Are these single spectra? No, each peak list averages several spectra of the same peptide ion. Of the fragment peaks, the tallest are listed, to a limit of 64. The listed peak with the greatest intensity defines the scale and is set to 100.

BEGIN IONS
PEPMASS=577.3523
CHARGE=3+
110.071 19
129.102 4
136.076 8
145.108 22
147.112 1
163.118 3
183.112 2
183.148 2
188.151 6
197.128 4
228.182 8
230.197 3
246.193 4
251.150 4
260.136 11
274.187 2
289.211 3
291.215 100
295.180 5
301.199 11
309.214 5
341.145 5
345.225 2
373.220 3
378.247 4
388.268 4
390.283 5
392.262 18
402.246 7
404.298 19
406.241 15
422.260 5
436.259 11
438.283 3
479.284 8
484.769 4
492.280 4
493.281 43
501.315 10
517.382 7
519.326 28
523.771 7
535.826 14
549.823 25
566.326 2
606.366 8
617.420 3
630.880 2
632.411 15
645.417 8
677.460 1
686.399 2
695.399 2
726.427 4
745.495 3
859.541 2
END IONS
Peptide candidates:
1) (+144.10)-DLK(+144.10)PENILLDK(+144.10) | 70%
2) (+144.10)-DLK(+144.10)PENLLLDK(+144.10) | 30%
Explained peaks (top candidate): cleaved tag 145.108; b1 260.136; y1-NH3 274.187; y1 291.215; internal PEN 341.145; a2 345.225; b2 373.220; y2 406.241; b5^2 436.259; b6-NH3^2 484.769; b6^2 493.281; y3-H2O 501.315; y3 519.326; b7^2 549.823; b8^2 606.366; a3 617.420; y4 632.411; b3 645.417; y5 745.495; y6 859.541

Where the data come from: The sample was sourced from Plasmodium falciparum. Note that fragmentation was by HCD.